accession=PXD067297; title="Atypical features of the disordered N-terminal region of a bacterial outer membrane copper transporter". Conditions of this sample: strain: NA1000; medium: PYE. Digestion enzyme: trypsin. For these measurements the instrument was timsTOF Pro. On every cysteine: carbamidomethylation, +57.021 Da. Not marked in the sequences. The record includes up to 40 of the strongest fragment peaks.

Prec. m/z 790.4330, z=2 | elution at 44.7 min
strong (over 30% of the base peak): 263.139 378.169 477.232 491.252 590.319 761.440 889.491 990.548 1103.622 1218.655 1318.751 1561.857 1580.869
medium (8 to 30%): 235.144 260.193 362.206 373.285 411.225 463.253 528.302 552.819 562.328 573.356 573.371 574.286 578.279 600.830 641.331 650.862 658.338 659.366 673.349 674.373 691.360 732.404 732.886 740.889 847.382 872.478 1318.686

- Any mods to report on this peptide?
  No reportable modification.

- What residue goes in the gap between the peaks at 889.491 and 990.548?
  The spacing comes out at 101.057. That corresponds to threonine (T), residue mass 101.048.

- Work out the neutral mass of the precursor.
  1578.851 Da; that is (m/z − 1.00728) times 2.

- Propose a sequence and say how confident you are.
  VYVDLTQTSAELLK
Posterior probability: 99%

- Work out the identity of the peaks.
  a2 235.144, y2 260.193, b2 263.139, b3 362.206, y3 373.285, b4 477.232, int. YVDL 491.252, y5 573.356, b5 590.319, y11-H2O(2+) 600.830, y12-NH3(2+) 650.862, y12(2+) 659.366, b6-H2O 673.349, b6 691.360, y13(2+) 740.889, y7 761.440, y8-NH3 872.478, y8 889.491, y9 990.548, y10 1103.622, y11 1218.655

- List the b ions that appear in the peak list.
  b2, b3, b4, b5 and b6.

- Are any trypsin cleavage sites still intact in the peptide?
  The peptide contains none.